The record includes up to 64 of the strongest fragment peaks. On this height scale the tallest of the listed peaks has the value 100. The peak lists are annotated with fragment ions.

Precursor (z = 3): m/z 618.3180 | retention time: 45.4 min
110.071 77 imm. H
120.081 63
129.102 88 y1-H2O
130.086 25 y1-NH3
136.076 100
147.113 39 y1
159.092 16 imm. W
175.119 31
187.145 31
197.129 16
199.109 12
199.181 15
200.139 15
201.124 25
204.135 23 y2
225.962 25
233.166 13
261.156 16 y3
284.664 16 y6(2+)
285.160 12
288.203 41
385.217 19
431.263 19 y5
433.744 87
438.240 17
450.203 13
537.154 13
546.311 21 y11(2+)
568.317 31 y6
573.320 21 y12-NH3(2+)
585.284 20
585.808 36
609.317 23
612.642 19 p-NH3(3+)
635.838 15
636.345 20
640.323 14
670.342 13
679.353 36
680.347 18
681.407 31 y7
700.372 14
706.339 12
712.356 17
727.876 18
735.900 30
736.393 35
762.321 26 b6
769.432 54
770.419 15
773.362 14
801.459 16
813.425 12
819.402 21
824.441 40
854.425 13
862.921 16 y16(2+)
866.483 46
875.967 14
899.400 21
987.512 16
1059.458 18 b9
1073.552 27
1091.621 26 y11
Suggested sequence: KWDTC[+57.0215]APEAILHAVGGK (99%)
PTMs: carbamidomethylation on C5
Calculated monoisotopic mass: 1851.9302 Da
Bond coverage: 9 of 16
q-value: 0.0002

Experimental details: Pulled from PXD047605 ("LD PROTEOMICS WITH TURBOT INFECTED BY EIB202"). Origin (species): Scophthalmus maximus. Conditions of this sample: material: liver lipid droplets; time: 48 hours post-injection; treatment: PBS injection (control). The protease used was trypsin. Mass spectrometer Q Exactive HF, fragmentation HCD.